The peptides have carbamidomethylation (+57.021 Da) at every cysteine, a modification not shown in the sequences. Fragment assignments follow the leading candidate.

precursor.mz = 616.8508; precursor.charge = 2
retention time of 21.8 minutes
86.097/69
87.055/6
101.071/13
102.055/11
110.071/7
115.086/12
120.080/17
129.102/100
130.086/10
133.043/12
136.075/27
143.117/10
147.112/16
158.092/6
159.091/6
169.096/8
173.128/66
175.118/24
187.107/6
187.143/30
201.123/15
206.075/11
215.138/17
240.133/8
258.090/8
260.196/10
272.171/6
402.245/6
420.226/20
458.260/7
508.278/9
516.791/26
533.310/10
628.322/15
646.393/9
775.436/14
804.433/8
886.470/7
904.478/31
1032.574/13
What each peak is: 147.11 (y1); 260.20 (y2); 420.23 (y3); 533.31 (y4); 646.39 (y5); 775.44 (y6); 904.48 (y7); 1032.57 (y8); 516.79 (y8^2); 201.12 (b2); 458.26 (b4); 129.10 (y1-18); 130.09 (y1-17); 886.47 (y7-18); 508.28 (y8-17^2); 173.13 (a2); 86.10 (L/I immonium); 102.06 (E immonium); 133.04 (C(cam) immonium)
Peptide call: SLKEELICLK (possible) or SLKEELLCLK (possible)

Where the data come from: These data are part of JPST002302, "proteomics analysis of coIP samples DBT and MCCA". In terms of species, the sample is from Mus musculus. Recorded for this sample: genotype: wild type; treatment: anti-MCCA antibody pull-down. The protease here was trypsin. Fragmentation by HCD; spectra measured on Q Exactive.